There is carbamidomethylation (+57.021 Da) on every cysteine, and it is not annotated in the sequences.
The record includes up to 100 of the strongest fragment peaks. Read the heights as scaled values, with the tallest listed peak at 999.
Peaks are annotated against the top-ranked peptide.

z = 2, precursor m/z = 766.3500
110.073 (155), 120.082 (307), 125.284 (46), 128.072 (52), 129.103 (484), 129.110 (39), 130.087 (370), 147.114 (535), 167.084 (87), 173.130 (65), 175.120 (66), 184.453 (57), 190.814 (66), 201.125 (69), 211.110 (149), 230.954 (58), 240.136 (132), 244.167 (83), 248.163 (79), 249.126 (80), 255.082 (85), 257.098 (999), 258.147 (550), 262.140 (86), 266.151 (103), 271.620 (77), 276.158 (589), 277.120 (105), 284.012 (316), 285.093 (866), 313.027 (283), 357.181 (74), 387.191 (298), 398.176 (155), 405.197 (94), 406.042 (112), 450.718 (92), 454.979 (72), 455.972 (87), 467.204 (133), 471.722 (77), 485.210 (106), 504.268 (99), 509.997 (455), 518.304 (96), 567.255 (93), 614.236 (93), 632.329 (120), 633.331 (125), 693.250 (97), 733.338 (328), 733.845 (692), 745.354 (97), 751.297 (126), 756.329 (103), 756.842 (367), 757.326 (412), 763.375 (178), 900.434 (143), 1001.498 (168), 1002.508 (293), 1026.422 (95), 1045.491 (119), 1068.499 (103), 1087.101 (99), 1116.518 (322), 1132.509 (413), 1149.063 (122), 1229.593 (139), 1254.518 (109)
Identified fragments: 147.11 -> y1 +K | 276.16 -> y2 +E | 405.20 -> y3 +E | 504.27 -> y4 +V | 632.33 -> y5 +Q | 763.38 -> y6 +M | 900.43 -> y7 +H | 450.72 -> y7^2 | 1116.52 -> y9 +SE | 1229.59 -> y10 +I | 129.10 -> y1-H2O | 130.09 -> y1-NH3 | 258.15 -> y2-H2O | 387.19 -> y3-H2O | 745.35 -> y6-H2O | 357.18 -> int. QVE | 110.07 -> imm(H)
Proposed peptide: [Carbamyl]-CVISEHMQVEEK - probable, 90%
PTMs: carbamylation on the N-terminus
Formula: C62H102N18O23S2
Calculated mass: 1530.6807 Da
Error: +3.1 ppm
Matched intensity: 31%
Bond coverage: 9 of 11
Source protein: Gasdermin-E (GSDME, O60443)
Protein positions: 168-179
Taxon: Homo sapiens
Measured neutral mass: 1530.685 Da
Order taken from the database: C1-V2, S4-E5

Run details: Species sampled: Homo sapiens. Proteolysis was carried out with trypsin. Peptide fragmentation: HCD.